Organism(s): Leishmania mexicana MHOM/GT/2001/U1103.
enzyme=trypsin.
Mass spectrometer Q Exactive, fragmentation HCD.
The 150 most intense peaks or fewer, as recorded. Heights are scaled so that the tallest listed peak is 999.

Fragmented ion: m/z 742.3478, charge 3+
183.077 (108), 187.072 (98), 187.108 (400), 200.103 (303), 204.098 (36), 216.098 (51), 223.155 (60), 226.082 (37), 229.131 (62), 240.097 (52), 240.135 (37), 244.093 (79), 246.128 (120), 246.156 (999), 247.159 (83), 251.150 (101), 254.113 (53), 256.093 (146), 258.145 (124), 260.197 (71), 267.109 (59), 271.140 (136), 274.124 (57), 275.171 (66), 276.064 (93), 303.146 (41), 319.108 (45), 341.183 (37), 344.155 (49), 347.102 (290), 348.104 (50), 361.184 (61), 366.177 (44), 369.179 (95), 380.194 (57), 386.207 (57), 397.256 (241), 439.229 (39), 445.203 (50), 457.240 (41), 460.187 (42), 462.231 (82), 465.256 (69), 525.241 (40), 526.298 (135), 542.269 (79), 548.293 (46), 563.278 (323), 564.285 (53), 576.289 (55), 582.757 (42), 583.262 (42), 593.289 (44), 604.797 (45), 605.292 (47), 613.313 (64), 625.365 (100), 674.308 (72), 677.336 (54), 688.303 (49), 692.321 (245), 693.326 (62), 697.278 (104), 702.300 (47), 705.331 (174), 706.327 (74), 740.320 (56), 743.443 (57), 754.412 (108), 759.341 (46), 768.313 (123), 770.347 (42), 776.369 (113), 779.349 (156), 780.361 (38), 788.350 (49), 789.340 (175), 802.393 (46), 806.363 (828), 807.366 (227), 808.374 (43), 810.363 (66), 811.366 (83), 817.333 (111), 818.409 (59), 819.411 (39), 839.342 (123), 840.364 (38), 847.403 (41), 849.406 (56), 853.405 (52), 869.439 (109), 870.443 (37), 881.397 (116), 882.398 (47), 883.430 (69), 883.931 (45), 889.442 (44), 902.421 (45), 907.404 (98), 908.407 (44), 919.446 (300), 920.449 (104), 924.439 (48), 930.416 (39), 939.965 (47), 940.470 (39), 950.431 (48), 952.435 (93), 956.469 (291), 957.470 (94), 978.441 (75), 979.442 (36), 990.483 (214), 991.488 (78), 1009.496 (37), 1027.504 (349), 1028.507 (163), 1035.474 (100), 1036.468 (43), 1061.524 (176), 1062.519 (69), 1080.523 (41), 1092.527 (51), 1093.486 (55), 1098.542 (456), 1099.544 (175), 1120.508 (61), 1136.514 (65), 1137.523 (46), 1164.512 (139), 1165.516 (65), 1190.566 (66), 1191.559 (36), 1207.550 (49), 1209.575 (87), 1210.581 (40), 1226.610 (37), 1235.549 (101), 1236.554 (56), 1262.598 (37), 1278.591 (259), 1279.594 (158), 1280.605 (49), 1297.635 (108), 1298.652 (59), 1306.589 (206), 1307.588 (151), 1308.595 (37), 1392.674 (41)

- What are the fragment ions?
  b2 (187.072) | internal NE-CO (216.098) | internal NE-H2O (226.082) | y2-NH3 (229.131) | internal NE (244.093) | internal C(cam)L-CO (246.128) | y2 (246.156) | y2 M+1 (247.159) | internal C(cam)L (274.124) | internal DC(cam) (276.064) | a3 (319.108) | y3-NH3 (344.155) | b3 (347.102) | b3 M+1 (348.104) | y3 (361.184) | y4-NH3 (445.203) | b4 (460.187) | y4 (462.231) | internal RQQE (542.269) | y5 (563.278) | y5 M+1 (564.285) | internal YRQQ (576.289) | b9 2+ (582.757) | b9 2+ M+1 (583.262) | internal C(cam)LYR (593.289) | y6-H2O (674.308) | y6 (692.321) | y6 M+1 (693.326) | b6 (779.349) | y7-H2O (788.350) | y7-NH3 (789.340) | y7 (806.363) | y7 M+1 (807.366) | y7 M+2 (808.374) | y15 2+ (883.430) | y15 2+ M+1 (883.931) | y8-NH3 (902.421) | b7 (907.404) | b7 M+1 (908.407) | y8 (919.446) | y8 M+1 (920.449) | y16 2+ (939.965) | y16 2+ M+1 (940.470) | y9 (990.483) | y9 M+1 (991.488) | b8 (1035.474) | b8 M+1 (1036.468) | y10 (1061.524) | y10 M+1 (1062.519) | a9 (1136.514) | a9 M+1 (1137.523) | b9 (1164.512) | b9 M+1 (1165.516) | y11 (1190.566) | y11 M+1 (1191.559) | a10 (1207.550) | b10 (1235.549) | b10 M+1 (1236.554) | a11 (1278.591) | a11 M+1 (1279.594) | a11 M+2 (1280.605) | b11 (1306.589) | b11 M+1 (1307.588) | b11 M+2 (1308.595)

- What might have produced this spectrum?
  ADC(cam)LYRQQEAAINETTDAR
Confidence: 99%
Could also be: n/a
Probably mixed in: SVAQAASDEVEHIK [z=2] - b2 (187.108) | b3 (258.145) | y2 (260.197) | b4 (386.207) | y3 (397.256) | b5 (457.240) | y4 (526.298) | y5 (625.365) | y6 (754.412) | y7 (869.439) | y8 (956.469) | y9 (1027.504) | y10 (1098.542) | y11 (1226.610) | y12 (1297.635)